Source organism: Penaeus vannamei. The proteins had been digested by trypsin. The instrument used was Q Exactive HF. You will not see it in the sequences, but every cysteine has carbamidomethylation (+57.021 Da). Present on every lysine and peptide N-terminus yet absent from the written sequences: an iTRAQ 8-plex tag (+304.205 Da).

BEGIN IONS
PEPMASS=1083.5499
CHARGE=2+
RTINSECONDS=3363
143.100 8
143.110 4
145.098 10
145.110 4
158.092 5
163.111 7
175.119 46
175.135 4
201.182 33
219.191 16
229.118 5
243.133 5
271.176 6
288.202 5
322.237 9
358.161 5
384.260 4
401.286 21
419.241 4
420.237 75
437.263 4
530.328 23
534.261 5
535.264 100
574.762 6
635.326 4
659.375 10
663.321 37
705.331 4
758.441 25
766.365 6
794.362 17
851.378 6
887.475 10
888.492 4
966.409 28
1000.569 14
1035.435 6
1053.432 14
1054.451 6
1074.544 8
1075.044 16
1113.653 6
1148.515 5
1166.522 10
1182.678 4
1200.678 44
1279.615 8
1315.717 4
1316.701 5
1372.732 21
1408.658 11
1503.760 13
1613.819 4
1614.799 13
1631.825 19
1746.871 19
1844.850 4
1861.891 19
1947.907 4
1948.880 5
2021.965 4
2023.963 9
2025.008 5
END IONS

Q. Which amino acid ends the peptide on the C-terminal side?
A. Arginine (R).

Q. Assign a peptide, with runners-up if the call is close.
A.
  DDQMGDSILEVEELIR (0.99)

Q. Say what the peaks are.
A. 158.09 y1-17 | 175.12 y1 | 229.12 int EV | 243.13 int LE | 271.18 y2-17 | 288.20 y2 | 358.16 int EVE | 384.26 y3-17 | 401.29 y3 | 420.24 b1 | 530.33 y4 | 535.26 b2 | 635.33 a3 | 659.38 y5 | 663.32 b3 | 758.44 y6 | 766.37 a4 | 794.36 b4 | 851.38 b5 | 887.48 y7 | 966.41 b6 | 1000.57 y8 | 1035.44 b7-18 | 1053.43 b7 | 1074.54 p-18^2 | 1075.04 p-17^2 | 1113.65 y9 | 1148.52 b8-18 | 1166.52 b8 | 1182.68 y10-18 | 1200.68 y10 | 1279.62 b9 | 1315.72 y11 | 1372.73 y12 | 1408.66 b10 | 1503.76 y13 | 1613.82 y14-18 | 1614.80 y14-17 | 1631.83 y14 | 1746.87 y15 | 1861.89 b14-17

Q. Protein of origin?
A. Putative spectrin beta chain, non-erythrocytic 2 isoform X1 (C7M84_022168, A0A423U7J3), residues 3393 to 3408.

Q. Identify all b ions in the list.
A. b1, b2, b3, b4, b5, b6, b7, b8, b9 and b10.

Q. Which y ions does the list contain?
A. y1, y2, y3, y4, y5, y6, y7, y8, y9, y10, y11, y12, y13, y14 and y15.